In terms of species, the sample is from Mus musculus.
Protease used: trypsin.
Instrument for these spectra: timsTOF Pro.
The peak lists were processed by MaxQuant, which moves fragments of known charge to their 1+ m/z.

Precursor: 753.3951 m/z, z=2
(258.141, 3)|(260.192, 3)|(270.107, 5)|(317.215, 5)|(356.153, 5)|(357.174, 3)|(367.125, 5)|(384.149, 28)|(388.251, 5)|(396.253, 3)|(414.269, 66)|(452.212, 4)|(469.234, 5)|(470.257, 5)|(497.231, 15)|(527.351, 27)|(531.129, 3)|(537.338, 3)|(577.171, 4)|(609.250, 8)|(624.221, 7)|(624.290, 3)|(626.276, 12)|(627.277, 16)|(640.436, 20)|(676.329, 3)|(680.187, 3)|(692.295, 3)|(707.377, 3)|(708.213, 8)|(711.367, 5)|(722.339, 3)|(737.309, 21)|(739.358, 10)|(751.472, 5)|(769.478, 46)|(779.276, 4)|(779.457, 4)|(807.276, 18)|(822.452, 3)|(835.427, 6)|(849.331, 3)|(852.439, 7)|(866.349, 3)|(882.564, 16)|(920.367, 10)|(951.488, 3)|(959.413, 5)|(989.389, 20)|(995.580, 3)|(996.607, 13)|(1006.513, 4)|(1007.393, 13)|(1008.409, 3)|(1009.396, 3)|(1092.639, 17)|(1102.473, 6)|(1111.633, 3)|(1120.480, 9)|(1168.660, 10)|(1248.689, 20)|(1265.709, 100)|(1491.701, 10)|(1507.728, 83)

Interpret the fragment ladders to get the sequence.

Neutral precursor mass: 1504.776 Da, from m/z 753.3951 at charge 2+.

y series, reading in from the C-terminus, initial value water plus a proton (19.018):
y2 260.192: +241.174 = possibly K + L/I (order not shown)
y3 317.215: +57.023 = G
y4 414.269: +97.054 = P
y5 527.351: +113.082 = L/I
y6 640.436: +113.085 = L/I
y7 769.478: +129.042 = E
y8 882.564: +113.086 = L/I
y9 996.607: +114.043 = N
y10 1111.633: +115.026 = D
y11 1168.660: +57.027 = G
y12 1265.709: +97.049 = P
Between the last y ion and the whole peptide (MH+): 240.07 = unidentified residues

Reading the b ions from the N-terminus, with a proton (1.007) as the start:
b? 624.221: +623.214 = unidentified residues
b? 737.309: +113.088 = L/I
b? 866.349: +129.040 = E

Putting the steps together: <240.07>PGDNLELLPG<241.174>. This is not a full sequence. Each L may be isoleucine.

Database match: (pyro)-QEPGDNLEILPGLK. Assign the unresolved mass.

- (pyro)-QE: calculated 240.075, observed 240.07
- LK: calculated 241.179, observed 241.174
The peptide's calculated mass is 1504.777 Da.

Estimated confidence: 99%
Assignments:
| m/z | ion |
|---|---|
| 260.192 | y2 |
| 270.107 | int PGD |
| 317.215 | y3 |
| 357.174 | int NLE |
| 384.149 | int PGDN |
| 414.269 | y4 |
| 470.257 | int NLEI |
| 497.231 | int PGDNL |
| 527.351 | y5 |
| 624.221 | b6 |
| 626.276 | int PGDNLE |
| 640.436 | y6 |
| 737.309 | b7 |
| 751.472 | y7-H2O |
| 769.478 | y7 |
| 849.331 | b8-NH3 |
| 866.349 | b8 |
| 882.564 | y8 |
| 996.607 | y9 |
| 1111.633 | y10 |
| 1168.660 | y11 |
| 1248.689 | y12-NH3 |
| 1265.709 | y12 |